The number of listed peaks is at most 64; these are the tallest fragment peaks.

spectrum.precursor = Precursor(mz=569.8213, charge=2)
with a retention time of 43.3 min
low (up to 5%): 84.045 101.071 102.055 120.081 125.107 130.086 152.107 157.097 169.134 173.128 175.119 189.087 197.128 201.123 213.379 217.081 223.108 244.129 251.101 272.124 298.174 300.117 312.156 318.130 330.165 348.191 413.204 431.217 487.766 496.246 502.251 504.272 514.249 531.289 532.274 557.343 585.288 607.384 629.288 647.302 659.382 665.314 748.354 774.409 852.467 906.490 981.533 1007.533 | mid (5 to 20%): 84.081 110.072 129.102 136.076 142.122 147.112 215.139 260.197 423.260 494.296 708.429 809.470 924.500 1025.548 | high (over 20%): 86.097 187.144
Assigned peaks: 147.112 is y1 | 260.197 is y2 | 423.260 is y3 | 494.296 is y4 | 607.384 is y5 | 708.429 is y6 | 809.470 is y7 | 924.500 is y8 | 1025.548 is y9 | 215.139 is b2 | 330.165 is b3 | 431.217 is b4 | 129.102 is y1-H2O | 130.086 is y1-NH3 | 906.490 is y8-H2O | 1007.533 is y9-H2O | 504.272 is y9-H2O²⁺ | 197.128 is b2-H2O | 312.156 is b3-H2O | 413.204 is b4-H2O | 514.249 is b5-H2O | 187.144 is a2 | 189.087 is internal-TD-CO | 217.081 is internal-TD | 300.117 is internal-TDT-H2O | 318.130 is internal-TDT | 348.191 is internal-IAY | 84.081 is imm. K-NH3 | 86.097 is imm. L/I | 136.076 is imm. Y
First choice: ITDTTIAYLK
Reliability: almost certain
Close rivals: none close
Mods: none | Molecular formula: C52H87N11O17 | Theoretical neutral mass: 1137.6281 Da | Precursor error: -0.1 ppm | Bond coverage: 9 of 9 | Neutral mass: 1137.628 Da | Residues whose order the peaks leave open: none

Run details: The sample was taken from Maribacter sp. MAR_2009_72. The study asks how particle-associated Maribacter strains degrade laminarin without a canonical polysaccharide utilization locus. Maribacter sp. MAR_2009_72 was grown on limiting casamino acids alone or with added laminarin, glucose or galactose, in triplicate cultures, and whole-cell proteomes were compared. Sample details: strain: MAR_2009_72 (DSM 29384); material: cells; medium: HaHa_100V with 0.3 g/L casamino acids; treatment: galactose; dose: 2 g/L; time: harvest at OD600 0.25. Protease for the digest: trypsin. Recorded with HCD fragmentation (instrument: Q Exactive HF).